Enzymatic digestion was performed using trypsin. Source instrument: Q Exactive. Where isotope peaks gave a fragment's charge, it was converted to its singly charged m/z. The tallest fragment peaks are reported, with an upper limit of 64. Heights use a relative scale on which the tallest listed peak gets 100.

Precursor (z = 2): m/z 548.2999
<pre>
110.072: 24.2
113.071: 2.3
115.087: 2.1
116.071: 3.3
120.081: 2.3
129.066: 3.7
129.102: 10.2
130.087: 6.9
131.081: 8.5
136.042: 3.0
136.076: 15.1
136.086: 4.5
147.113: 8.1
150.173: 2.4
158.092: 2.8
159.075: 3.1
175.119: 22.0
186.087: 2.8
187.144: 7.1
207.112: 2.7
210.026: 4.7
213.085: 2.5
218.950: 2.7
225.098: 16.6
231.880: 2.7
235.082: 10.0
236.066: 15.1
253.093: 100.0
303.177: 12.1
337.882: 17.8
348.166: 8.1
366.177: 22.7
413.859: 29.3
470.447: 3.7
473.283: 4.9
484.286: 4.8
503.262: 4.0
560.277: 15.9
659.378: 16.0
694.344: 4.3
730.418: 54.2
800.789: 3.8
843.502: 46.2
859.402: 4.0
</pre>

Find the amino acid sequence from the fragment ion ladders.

The neutral mass is 1094.585 Da for the 2+ precursor at m/z 548.2999.

y ladder, read from the C-terminal end, beginning with water plus a proton (19.018):
y1 175.119: +156.101 = R
y2 303.177: +128.058 = Q
y4 473.283: +170.106 = tentatively A + V, or G + L/I, order unknown
y? 659.378: +186.095 = tentatively W, or S + V, order unknown
y? 730.418: +71.040 = A
y? 843.502: +113.084 = L/I
From: last y ion; to: whole peptide (MH+); difference: 252.09 = tentatively D + H, order unknown

Reading from the N-terminal end, the b series starts at a proton (1.007):
b2 253.093: +252.086 = tentatively D + H, order unknown
b3 366.177: +113.084 = L/I
b? 694.344: +328.167 = a gap of unknown composition
Mass difference, last b ion to MH+ minus H2O: 383.24 = a gap of unknown composition

The complement of y 473.283 lies 71.03 from b 694.344: A
The complement of y 303.177 lies 99.08 from b 694.344: V

From these steps alone: [252.086 Da]LA[186.095 Da]AVQR. L = Leu or Ile.

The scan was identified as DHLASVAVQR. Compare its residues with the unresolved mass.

The gap of 252.086 is DH, calculated 252.086.
The gap of 186.095 is SV, calculated 186.100.
Whole peptide: calculated 1094.583 Da, measured 1094.585.

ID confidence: very high
What each peak is:
imm. H	110.072
internal AS-CO	131.081
y1-NH3	158.092
internal AS	159.075
y1	175.119
a2	225.098
b2-H2O	235.082
b2	253.093
y2	303.177
b3-H2O	348.166
b3	366.177
y4	473.283
y6	659.378
b7	694.344
y7	730.418
y8	843.502